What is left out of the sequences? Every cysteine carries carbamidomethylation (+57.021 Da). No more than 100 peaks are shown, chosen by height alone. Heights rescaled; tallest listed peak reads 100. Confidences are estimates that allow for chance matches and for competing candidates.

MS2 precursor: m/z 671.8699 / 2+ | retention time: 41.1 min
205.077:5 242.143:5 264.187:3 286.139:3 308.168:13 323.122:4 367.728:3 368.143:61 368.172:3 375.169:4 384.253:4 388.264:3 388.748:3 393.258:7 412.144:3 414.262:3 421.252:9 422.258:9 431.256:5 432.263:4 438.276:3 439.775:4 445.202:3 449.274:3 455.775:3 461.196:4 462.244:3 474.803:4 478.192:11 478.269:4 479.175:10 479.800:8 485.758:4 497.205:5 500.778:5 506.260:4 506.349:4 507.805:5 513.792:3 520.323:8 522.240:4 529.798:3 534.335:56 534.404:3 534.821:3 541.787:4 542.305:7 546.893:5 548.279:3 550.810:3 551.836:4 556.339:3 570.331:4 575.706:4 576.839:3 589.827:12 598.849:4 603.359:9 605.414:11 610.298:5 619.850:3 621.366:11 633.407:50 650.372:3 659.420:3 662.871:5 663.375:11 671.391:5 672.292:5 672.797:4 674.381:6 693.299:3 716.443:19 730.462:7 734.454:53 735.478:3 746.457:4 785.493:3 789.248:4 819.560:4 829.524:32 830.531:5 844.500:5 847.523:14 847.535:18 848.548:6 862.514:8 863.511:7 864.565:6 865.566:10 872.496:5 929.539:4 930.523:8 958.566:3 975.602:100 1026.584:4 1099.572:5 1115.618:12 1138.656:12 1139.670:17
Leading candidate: LLGHLVTLQYGE - high
Formula: C62H99N15O18; Error: -3.0 ppm; Bond coverage: 7 of 11; From protein: Large ribosomal subunit protein bL25 (rplY, B8GZU9); Taxon: Caulobacter vibrioides; Measured neutral mass: 1341.725 Da; Termini: one end was not made by the enzyme; Residues the ladder does not order: L1-H4, G11-E12
Identified fragments: 205.077 y2, 368.143 y3, 421.252 b4, 534.335 b5, 633.407 b6, 734.454 b7, 367.728 b7++, 847.535 b8, 975.602 b9, 1138.656 b10, 478.192 y4-H2O, 479.175 y4-NH3, 693.299 y6-NH3, 716.443 b7-H2O, 829.524 b8-H2O, 958.566 b9-NH3, 589.827 b11-NH3++, 393.258 a4, 605.414 a6, 662.871 p-H2O++, 308.168 internal-LGH, 506.260 internal-TLQY, 830.531 b8-H2O 13C

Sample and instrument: Sample: Caulobacter vibrioides NA1000. Recorded for this sample: strain: NA1000; medium: PYE. Proteolysis was carried out with trypsin. Mass spectrometer: timsTOF Pro.